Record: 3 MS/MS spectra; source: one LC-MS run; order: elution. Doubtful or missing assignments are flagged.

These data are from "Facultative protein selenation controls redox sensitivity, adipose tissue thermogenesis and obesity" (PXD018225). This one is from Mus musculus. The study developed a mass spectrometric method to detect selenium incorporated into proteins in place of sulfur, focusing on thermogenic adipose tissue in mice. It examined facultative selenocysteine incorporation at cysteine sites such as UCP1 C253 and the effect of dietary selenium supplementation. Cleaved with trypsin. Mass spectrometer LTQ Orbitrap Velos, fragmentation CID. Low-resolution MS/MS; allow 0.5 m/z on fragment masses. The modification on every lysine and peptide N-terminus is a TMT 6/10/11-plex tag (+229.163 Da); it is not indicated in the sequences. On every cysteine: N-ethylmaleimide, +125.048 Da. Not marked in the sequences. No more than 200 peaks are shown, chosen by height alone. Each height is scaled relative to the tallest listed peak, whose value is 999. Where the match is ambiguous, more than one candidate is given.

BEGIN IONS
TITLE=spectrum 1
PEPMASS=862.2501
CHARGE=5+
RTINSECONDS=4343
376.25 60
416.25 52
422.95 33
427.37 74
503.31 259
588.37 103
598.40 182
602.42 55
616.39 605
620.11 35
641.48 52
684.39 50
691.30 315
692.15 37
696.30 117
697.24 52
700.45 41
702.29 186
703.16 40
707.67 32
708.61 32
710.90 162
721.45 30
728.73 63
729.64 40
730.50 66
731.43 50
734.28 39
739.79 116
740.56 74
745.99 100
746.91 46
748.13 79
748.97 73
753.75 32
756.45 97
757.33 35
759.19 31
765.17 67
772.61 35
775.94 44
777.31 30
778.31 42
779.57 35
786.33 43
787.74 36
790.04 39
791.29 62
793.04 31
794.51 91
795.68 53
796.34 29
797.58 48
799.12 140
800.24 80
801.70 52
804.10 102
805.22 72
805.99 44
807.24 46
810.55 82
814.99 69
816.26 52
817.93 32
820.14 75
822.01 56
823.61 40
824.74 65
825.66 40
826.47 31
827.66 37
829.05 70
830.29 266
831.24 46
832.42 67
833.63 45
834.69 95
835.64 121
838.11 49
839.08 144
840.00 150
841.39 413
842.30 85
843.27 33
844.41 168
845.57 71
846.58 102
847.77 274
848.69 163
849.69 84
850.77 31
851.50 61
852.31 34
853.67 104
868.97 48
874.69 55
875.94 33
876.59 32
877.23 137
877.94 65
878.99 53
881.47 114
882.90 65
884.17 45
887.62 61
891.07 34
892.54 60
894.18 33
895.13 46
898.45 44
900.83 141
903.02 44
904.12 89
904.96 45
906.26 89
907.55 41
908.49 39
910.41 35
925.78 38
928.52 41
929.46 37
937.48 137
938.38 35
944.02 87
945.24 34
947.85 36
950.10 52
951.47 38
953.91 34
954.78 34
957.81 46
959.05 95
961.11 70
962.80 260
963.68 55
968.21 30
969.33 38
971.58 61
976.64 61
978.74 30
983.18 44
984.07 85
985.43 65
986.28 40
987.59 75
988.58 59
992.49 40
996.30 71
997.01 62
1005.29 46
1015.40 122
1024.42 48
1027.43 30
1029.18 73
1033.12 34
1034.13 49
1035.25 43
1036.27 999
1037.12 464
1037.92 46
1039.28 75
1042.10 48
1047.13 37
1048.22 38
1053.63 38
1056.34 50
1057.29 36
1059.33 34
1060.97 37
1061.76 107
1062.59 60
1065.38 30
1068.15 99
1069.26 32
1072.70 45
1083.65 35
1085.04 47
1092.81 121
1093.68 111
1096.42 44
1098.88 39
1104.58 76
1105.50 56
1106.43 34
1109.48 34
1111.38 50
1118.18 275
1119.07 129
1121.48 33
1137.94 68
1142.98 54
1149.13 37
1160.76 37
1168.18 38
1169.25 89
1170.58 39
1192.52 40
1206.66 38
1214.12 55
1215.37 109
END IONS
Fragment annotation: 1036.27 y16++, 691.30 y16+++, 1118.18 b16++, 962.80 y22+++, 503.31 b2, 844.41 b5, 900.83 y20+++, 799.12 y12++, 1092.81 y17++, 1061.76 b15++, 1068.15 y25+++, 906.26 y14++, 1104.58 b7, 845.57 b5 M+1, 376.25 y1, 1105.50 b7 M+1, 602.42 b3
Sequence: SWVNQMESQTGEASKLPYDVTPEQALSHEEVK picked at isotope +2
Confidence: firm
Molecular formula: C180[13C]12H301N44[15N]3O62S
Monoisotopic mass: 4304.1880 Da
Cleavages seen: 11 of 31
Protein match: Ras GTPase-activating-like protein IQGAP1 (Iqgap1, Q9JKF1)

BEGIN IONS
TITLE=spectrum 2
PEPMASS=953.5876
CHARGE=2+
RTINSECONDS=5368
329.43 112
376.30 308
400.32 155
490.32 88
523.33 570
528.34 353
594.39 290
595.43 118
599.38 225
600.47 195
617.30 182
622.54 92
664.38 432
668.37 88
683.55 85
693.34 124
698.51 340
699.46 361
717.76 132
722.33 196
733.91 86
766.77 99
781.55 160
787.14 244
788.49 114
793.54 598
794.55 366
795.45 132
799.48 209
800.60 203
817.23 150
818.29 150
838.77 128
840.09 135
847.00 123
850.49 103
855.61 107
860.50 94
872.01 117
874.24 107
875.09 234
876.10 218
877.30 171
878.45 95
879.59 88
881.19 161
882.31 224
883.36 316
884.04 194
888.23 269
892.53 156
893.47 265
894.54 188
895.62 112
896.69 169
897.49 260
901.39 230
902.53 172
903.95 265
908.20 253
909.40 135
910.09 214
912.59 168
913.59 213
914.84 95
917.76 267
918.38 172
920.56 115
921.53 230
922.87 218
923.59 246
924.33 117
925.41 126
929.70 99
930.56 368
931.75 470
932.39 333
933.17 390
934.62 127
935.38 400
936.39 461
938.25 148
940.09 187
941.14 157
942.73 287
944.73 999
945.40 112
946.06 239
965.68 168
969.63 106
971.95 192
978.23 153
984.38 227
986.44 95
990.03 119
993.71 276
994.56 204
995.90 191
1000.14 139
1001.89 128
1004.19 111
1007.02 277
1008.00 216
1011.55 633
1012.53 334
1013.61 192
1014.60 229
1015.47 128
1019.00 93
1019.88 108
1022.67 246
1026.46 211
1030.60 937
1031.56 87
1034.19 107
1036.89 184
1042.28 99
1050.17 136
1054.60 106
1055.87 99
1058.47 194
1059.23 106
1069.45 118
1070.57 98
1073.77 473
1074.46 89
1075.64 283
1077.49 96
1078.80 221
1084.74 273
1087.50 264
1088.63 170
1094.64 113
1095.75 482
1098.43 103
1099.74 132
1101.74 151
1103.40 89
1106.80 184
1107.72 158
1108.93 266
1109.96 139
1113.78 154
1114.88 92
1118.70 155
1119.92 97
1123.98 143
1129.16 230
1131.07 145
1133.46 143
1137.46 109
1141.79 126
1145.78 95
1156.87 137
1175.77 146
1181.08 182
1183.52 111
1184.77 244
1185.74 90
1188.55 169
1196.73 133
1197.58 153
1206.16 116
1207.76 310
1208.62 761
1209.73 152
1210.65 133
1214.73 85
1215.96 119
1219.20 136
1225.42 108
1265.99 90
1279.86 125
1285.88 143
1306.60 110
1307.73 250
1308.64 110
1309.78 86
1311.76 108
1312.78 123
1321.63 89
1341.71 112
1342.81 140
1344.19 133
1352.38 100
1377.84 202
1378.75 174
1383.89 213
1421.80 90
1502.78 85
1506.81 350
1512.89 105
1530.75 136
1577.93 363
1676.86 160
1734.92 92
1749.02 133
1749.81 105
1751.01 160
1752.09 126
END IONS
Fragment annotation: 793.54 y5, 523.33 y2, 794.55 y5 M+1, 528.34 b3, 698.51 b5, 1207.76 y9, 376.30 y1, 594.39 y3, 993.71 y7, 599.38 b4, 799.48 b6, 994.56 y7 M+1, 1377.84 y11, 1378.75 y11 M+1, 912.59 b7, 781.55 b6-H2O, 892.53 y6, 400.32 b2, 595.43 y3 M+1, 1311.76 b11, 1512.89 b13-NH3
Sequence: VAQAVTLTVAQAFK picked at isotope +1
Confidence: good
Molecular formula: C82[13C]8H151N19[15N]2O23
Monoisotopic mass: 1904.1501 Da
Cleavages seen: 11 of 13
Protein match: Low density lipoprotein receptor adapter protein 1 (Ldlrap1, Q8C142)

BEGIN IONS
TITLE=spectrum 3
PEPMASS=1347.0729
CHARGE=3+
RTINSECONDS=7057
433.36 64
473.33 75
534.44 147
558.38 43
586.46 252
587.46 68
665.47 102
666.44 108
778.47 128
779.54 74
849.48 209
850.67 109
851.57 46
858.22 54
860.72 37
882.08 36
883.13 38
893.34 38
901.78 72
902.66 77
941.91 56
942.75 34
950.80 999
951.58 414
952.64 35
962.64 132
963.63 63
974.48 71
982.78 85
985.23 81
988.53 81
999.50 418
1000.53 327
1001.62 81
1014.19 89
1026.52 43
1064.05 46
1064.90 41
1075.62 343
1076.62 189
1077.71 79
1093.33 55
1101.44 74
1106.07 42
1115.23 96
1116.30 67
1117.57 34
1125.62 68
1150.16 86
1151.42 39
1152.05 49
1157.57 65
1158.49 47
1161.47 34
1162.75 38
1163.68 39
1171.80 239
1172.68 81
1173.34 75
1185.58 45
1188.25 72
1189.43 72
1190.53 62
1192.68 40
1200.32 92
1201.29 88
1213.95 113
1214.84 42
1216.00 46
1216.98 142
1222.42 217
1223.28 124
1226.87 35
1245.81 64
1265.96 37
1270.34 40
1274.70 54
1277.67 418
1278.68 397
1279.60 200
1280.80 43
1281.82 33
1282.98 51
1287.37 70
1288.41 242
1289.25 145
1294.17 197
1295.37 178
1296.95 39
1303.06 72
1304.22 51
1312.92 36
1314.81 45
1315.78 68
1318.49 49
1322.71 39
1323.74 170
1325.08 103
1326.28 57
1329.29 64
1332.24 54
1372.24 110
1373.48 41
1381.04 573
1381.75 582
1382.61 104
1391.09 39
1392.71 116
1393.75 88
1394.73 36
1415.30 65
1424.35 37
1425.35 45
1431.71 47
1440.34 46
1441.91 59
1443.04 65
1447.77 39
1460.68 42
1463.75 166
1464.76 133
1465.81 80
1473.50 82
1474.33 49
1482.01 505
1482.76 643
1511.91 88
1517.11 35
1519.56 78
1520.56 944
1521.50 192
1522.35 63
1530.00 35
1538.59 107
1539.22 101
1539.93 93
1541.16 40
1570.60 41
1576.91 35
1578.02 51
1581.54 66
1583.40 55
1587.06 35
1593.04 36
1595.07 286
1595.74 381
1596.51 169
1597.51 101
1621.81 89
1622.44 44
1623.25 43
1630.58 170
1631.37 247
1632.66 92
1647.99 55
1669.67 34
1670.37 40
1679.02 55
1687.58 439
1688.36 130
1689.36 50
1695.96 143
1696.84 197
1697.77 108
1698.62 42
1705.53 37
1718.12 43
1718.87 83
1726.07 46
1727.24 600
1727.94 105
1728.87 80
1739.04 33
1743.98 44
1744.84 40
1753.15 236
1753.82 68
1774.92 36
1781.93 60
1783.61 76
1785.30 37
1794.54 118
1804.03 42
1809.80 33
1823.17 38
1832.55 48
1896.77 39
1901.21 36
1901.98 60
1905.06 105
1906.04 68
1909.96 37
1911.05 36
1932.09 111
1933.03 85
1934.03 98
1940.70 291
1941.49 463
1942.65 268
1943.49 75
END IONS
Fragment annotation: 1727.24 y25++, 1381.04 b19++, 1482.01 b21++, 1687.58 b25++, 1277.67 y10, 1278.68 y10 M+1, 1595.74 b23++, 1075.62 y8, 586.46 b4, 1288.41 b17++, 1753.15 b26++, 849.48 y6, 1076.62 y8 M+1, 1323.74 b18++, 1463.75 y12, 534.44 y3, 1695.96 y14, 1464.76 y12 M+1, 962.64 y7, 778.47 y5, 1794.54 b27-H2O++, 1392.71 y11, 1372.24 b19-H2O++, 850.67 y6 M+1, 665.47 y4, 1539.22 b22++, 1621.81 b24-H2O++, 1393.75 y11 M+1, 1473.50 b21-H2O++, 473.33 b3, 779.54 y5 M+1, 587.46 b4 M+1, 433.36 y2, 963.63 y7 M+1, 1909.96 y16, 1911.05 y16 M+1, 1901.21 b12
Sequence: GSVLPN(deam)SDKKADCTITMADSDLLALMTGK picked at isotope +1
Confidence: tentative
Next best: GSVLPNSDKKADCTITMADSDLLALMTGK picked at isotope +2 - tentative
Either deamidation, or the instrument picked a heavier isotope.
Protein match: Sterol carrier protein 2 (Scp2, P32020)